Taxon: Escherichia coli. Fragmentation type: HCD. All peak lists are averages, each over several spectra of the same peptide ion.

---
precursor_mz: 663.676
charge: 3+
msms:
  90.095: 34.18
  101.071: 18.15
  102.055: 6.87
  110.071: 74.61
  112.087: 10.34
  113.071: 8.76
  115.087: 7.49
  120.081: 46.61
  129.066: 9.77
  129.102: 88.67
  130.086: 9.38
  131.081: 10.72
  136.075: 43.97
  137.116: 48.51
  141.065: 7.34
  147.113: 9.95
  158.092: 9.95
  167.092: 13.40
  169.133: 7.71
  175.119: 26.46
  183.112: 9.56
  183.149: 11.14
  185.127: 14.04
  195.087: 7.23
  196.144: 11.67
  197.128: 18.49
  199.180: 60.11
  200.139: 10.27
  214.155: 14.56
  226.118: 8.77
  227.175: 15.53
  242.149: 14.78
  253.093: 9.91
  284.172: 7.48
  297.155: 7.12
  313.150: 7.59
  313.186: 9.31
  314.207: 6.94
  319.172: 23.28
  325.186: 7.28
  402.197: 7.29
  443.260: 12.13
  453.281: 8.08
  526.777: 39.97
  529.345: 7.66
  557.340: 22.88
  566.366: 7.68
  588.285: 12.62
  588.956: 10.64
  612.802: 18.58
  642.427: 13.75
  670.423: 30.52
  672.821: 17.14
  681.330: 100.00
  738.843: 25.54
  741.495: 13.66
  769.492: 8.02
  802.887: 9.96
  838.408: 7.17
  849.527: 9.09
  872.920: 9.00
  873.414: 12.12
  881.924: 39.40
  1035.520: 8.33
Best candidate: IISAKDHGDSFRTLESGR [almost certain, 99%]
Modifications: none
Explained intensity: 52%
Cleavages seen: 9 of 17
Residues whose order the peaks leave open: G8-D9, S10-E15, S16-G17
Assigned peaks: [(175.12, "y1"), (319.17, "y3"), (526.78, "y9++"), (612.80, "y11++"), (681.33, "y12++"), (738.84, "y13++"), (802.89, "y14++"), (838.41, "y15++"), (881.92, "y16++"), (588.29, "y16+++"), (227.18, "b2"), (314.21, "b3"), (158.09, "y1-NH3"), (1035.52, "y9-NH3"), (672.82, "y12-NH3++"), (872.92, "y16-H2O++"), (873.41, "y16-NH3++"), (199.18, "a2"), (167.09, "int HG-CO"), (195.09, "int HG"), (200.14, "int AK"), (253.09, "int DH"), (402.20, "int SAKD"), (102.06, "immonium E"), (110.07, "immonium H"), (112.09, "immonium R-NH3"), (120.08, "immonium F")]